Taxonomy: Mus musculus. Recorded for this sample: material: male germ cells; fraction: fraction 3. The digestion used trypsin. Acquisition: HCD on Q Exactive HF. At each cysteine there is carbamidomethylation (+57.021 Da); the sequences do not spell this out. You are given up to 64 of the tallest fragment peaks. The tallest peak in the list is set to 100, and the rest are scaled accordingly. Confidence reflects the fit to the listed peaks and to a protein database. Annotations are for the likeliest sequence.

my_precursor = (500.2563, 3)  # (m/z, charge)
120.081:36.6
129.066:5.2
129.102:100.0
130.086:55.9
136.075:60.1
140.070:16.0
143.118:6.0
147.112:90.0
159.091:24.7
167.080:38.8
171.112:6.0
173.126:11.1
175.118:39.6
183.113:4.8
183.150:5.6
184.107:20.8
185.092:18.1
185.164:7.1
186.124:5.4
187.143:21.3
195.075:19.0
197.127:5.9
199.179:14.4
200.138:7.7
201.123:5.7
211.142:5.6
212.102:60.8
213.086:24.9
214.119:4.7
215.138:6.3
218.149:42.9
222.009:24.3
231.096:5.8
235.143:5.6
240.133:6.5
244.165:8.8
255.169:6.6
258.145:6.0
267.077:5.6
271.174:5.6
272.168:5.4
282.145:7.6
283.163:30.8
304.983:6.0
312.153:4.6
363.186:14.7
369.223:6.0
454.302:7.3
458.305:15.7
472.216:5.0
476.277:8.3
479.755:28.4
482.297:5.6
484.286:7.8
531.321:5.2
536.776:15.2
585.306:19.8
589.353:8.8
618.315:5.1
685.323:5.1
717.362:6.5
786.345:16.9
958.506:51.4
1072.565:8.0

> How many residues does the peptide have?
The peptide is 13 residues long.

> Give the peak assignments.
y1 +K (147.11); y5 (618.32); y8 +PSR (958.51); y8(2+) (479.76); y9 +N (1072.57); y9(2+) (536.78); y10(2+) +P (585.31); b2 +ET (231.10); y1-H2O (129.10); y1-NH3 (130.09); b2-H2O (213.09); b3-H2O (312.15); int PTSW (472.22); immonium W (159.09)

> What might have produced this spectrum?
1. ETVPNPSRPTSWK	confident